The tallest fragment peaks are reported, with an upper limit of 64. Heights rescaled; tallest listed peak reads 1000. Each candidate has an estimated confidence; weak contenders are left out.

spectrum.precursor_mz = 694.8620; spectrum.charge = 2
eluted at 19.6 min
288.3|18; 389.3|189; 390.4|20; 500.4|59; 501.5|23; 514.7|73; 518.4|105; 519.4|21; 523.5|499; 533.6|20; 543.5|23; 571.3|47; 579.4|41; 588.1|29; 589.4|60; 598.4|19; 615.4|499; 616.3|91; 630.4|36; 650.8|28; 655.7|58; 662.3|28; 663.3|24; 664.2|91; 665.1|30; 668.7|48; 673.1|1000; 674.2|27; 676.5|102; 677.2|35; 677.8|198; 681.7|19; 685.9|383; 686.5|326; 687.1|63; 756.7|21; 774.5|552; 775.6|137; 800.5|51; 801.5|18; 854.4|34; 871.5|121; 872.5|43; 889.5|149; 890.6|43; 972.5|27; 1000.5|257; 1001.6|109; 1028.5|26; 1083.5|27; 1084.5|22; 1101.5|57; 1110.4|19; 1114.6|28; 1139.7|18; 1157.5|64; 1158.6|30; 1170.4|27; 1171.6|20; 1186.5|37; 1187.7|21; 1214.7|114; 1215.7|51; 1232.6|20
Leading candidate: TIERDGQAETLR
How sure: 99%
Formula: C56H97N19O22; Calculated mass: 1387.7056 Da; Error: +2.8 ppm; Intensity explained: 59%; Backbone bonds with an ion: 8 of 11; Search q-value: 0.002; Precursor neutral mass: 1387.709 Da; Residues whose order the peaks leave open: T1-E3, G6-Q7
Ions assigned:
288.3|18 y2; 389.3|189 y3; 390.4|20 y3 13C; 500.4|59 n/a; 501.5|23 n/a; 514.7|73 n/a; 518.4|105 y4; 519.4|21 y4 13C; 523.5|499 y9++; 533.6|20 n/a; 543.5|23 n/a; 571.3|47 y5-H2O; 579.4|41 n/a; 588.1|29 n/a; 589.4|60 y5; 598.4|19 b5-NH3; 615.4|499 b5; 616.3|91 b5 13C; 630.4|36 n/a; 650.8|28 n/a; 655.7|58 n/a; 662.3|28 n/a; 663.3|24 n/a; 664.2|91 n/a; 665.1|30 n/a; 668.7|48 n/a; 673.1|1000 n/a; 674.2|27 n/a; 676.5|102 n/a; 677.2|35 n/a; 677.8|198 n/a; 681.7|19 n/a; 685.9|383 precursor-H2O++; 686.5|326 n/a; 687.1|63 n/a; 756.7|21 n/a; 774.5|552 y7; 775.6|137 y7 13C; 800.5|51 b7; 801.5|18 b7 13C; 854.4|34 b8-NH3; 871.5|121 b8; 872.5|43 n/a; 889.5|149 y8; 890.6|43 y8 13C; 972.5|27 a9; 1000.5|257 b9; 1001.6|109 b9 13C; 1028.5|26 y9-NH3; 1083.5|27 b10-H2O; 1084.5|22 n/a; 1101.5|57 b10; 1110.4|19 n/a; 1114.6|28 n/a; 1139.7|18 n/a; 1157.5|64 y10-NH3; 1158.6|30 y10-NH3 13C; 1170.4|27 n/a; 1171.6|20 n/a; 1186.5|37 n/a; 1187.7|21 n/a; 1214.7|114 b11; 1215.7|51 b11 13C; 1232.6|20 n/a

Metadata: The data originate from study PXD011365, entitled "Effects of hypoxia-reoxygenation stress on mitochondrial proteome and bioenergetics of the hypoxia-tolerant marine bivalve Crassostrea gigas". The sample material stems from Magallana gigas. Experimental condition: material: gill mitochondria. Proteolytic enzyme: trypsin. Fragmentation was done with CID. Expect fragment mass errors of up to 0.5 m/z.